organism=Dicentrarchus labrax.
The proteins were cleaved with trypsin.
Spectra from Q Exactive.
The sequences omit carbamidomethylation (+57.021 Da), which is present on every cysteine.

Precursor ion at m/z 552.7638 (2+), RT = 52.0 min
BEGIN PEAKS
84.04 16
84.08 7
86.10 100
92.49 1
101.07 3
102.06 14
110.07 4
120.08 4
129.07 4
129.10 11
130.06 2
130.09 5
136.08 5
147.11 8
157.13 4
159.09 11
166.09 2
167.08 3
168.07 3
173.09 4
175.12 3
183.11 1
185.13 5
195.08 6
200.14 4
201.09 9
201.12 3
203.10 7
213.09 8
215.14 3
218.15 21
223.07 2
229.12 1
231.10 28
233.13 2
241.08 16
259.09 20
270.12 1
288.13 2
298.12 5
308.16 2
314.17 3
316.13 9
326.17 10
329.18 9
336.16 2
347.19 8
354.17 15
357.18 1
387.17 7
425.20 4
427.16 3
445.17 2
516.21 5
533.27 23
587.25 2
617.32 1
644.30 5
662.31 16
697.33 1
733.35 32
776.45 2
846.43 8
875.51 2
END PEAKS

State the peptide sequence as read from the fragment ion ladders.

In neutral form, the 2+ precursor at m/z 552.7638 has a mass of 1103.513 Da.

With water plus a proton (19.018) as the starting point, the y ladder from the C-terminus reads:
y1 147.11: +128.09 = K
y2 218.15: +71.04 = A
y3 347.19: +129.04 = E
y4 533.27: +186.08 = W
y5 662.31: +129.04 = E
y6 733.35: +71.04 = A
y7 846.43: +113.08 = L/I
Interval from the last y ion to the full peptide (MH+): 258.09 = tentatively E + E

Together the steps give <258.09>LAEWEAK, with each open stretch written as its mass. Read L as L or I.

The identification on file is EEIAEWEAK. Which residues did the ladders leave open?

Gap 258.09 -> EE (258.085)
The peptide's calculated mass is 1103.514 Da.

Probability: 0.99
Interpreted peaks: immonium E-H2O 84.04, immonium K-NH3 84.08, immonium L/I 86.10, a1+ 102.06, y1-H2O+ 129.10, y1-NH3+ 130.09, y1+ 147.11, internal-IA-CO 157.13, immonium W 159.09, internal-AE-CO 173.09, internal-IA 185.13, y2-H2O+ 200.14, internal-AE 201.09, y2-NH3+ 201.12, y2+ 218.15, a2+ 231.10, b2-H2O+ 241.08, b2+ 259.09, internal-EW-CO 288.13, internal-EW-H2O 298.12, internal-EIA 314.17, internal-EW 316.13, y3-H2O+ 329.18, y3+ 347.19, b3-H2O+ 354.17, internal-AEW 387.17, b4-H2O+ 425.20, internal-EWE-H2O 427.16, internal-EWE 445.17, internal-AEWE 516.21, y4+ 533.27, y5-H2O+ 644.30, y5+ 662.31, y6+ 733.35, y7+ 846.43